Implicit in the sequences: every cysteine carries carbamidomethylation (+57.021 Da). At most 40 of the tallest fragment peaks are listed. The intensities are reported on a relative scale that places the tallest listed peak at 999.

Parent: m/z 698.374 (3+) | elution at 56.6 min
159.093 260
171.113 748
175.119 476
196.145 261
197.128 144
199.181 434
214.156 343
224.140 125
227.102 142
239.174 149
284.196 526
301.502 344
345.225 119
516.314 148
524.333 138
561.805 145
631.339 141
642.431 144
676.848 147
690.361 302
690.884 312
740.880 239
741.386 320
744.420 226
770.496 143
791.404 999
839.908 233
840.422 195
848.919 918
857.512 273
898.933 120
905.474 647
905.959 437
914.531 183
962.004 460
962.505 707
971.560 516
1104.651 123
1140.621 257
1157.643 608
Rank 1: AVLIDTGATESAEFFPLRR
Posterior probability: 90%
Mods: none | Monoisotopic mass: 2092.0953 Da | Cleavages seen: 8 of 18 | Neutral mass: 2092.100 Da | Residues the ladder does not order: A1-V2, G7-A8, T9-E10, S11-R18
Annotated peaks:
175.119 → y1
561.805 → y9++
676.848 → y11++
740.880 → y13++
791.404 → y14++
848.919 → y15++
962.004 → y17++
171.113 → b2
284.196 → b3
524.333 → y4-NH3
839.908 → y15-H2O++
741.386 → y13++ iso1
962.505 → y17++ iso1

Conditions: The sample derives from Streptomyces peucetius subsp. caesius. The industrial Streptomyces peucetius strain G001 was engineered with aclarubicin and rhodomycin pathway genes and a dnrS deletion to produce N,N-dimethylated anthracyclines. Label-free quantitative proteomics of the engineered strain MAG304, grown in E1 medium and harvested after 2, 3 or 4 days, was used to check whether the P450 DoxA is abundant enough. Protein digestion was performed with trypsin. Peptides were fragmented with HCD and the spectra were recorded on Q Exactive HF.